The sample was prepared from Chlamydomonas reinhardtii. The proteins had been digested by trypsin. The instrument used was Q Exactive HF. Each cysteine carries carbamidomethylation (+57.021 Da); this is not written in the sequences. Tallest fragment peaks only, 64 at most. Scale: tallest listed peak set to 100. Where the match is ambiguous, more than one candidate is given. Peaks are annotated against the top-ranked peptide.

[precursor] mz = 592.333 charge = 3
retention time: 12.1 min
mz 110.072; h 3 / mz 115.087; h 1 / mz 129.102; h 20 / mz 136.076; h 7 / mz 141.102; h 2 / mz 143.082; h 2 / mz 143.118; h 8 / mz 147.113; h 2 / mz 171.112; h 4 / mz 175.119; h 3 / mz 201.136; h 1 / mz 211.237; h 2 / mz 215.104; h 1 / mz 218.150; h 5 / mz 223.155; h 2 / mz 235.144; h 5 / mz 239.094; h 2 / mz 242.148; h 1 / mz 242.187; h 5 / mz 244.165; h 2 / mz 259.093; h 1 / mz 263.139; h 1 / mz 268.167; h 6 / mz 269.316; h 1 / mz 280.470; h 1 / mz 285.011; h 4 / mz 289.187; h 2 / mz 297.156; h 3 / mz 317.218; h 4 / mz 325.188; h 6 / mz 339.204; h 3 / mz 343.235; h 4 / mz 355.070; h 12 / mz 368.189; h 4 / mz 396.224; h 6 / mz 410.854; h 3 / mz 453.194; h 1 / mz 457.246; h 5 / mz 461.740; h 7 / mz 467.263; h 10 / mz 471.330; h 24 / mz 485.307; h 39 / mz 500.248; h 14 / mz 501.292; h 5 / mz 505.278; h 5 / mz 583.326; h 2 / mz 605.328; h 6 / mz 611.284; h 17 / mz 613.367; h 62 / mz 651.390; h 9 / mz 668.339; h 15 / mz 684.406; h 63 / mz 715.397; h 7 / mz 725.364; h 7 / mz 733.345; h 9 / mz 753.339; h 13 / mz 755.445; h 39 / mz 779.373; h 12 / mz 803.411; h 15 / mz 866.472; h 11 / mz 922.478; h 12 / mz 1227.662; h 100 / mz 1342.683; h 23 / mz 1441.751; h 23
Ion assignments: y(1) at 147.113 | y(2) at 218.150 | y(3) at 317.218 | y(5) at 485.307 | y(7) at 613.367 | y(8) at 684.406 | y(9) at 755.445 | b(2) at 242.187 | b(7) at 651.390 | y(1)-H2O at 129.102 | y(10)-NH3 at 866.472 | y(12)-H2O++ at 505.278 | b(17)-NH3 at 1441.751 | int AVA at 242.148 | int PAV at 268.167 | int AGAP at 297.156 | int APAV at 339.204
ID: LKPAPSGPSGQAAGAPAVAK 90%
Formula: C78H131N23O24
Calculated mass: 1773.9737 Da
Intensity explained: 43%
Source protein: Uncharacterized protein (CHLRE_09g395880v5, A0A2K3DEJ5)
Protein positions: 267-286
Protein's organism: Chlamydomonas reinhardtii
Observed mass: 1773.977 Da
Residues the ladder does not order: L1-K2, P3-G7, P8-Q11, G14-A15, P16-A17